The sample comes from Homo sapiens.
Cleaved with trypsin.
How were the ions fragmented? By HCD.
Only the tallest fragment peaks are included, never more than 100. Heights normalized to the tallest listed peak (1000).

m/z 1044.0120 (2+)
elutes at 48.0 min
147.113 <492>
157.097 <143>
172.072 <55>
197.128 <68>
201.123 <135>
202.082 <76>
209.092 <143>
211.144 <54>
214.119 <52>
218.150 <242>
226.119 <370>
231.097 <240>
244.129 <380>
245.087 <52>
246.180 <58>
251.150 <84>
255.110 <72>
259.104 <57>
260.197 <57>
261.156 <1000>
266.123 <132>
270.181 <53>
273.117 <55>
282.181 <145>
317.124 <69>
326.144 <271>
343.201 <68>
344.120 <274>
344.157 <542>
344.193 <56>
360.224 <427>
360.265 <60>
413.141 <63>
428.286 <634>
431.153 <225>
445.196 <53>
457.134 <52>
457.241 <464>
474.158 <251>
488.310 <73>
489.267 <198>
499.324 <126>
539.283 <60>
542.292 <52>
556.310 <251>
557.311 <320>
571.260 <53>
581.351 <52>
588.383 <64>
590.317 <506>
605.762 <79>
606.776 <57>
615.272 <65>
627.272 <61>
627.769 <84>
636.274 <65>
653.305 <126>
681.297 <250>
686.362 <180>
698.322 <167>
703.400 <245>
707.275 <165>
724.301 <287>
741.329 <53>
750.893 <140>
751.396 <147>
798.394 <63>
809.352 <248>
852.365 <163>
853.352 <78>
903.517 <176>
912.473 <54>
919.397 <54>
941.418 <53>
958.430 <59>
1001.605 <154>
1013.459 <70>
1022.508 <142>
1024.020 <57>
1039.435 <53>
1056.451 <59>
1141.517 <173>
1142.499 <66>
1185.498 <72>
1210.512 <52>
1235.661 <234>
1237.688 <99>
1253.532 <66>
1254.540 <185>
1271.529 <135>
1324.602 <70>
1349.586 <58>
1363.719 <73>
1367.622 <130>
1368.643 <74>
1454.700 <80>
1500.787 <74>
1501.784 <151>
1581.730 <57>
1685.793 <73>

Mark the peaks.
| m/z | ion |
|---|---|
| 147.11 | y1 |
| 261.16 | y2 |
| 360.22 | y3 |
| 489.27 | y4 |
| 590.32 | y5 |
| 703.40 | y6 |
| 903.52 | y8 |
| 1235.66 | y11 |
| 1363.72 | y12 |
| 1500.79 | y13 |
| 750.89 | y13++ |
| 245.09 | b3 |
| 474.16 | b6 |
| 724.30 | b8 |
| 852.37 | b9 |
| 1056.45 | b11 |
| 1271.53 | b13 |
| 636.27 | b13++ |
| 244.13 | y2-NH3 |
| 343.20 | y3-NH3 |
| 1039.44 | b11-NH3 |
| 1253.53 | b13-H2O |
| 627.27 | b13-H2O++ |
| 1581.73 | b16-NH3 |
| 172.07 | internal-GGG |
| 627.77 | b13-H2O++ M+1 |
| 751.40 | y13++ M+1 |

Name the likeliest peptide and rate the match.
1) (+43.01)-SGGGGDIHQGFQSLLTEVNK [secure]

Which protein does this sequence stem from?
Serpin B6 (SERPINB6, P35237), residues 62 to 81.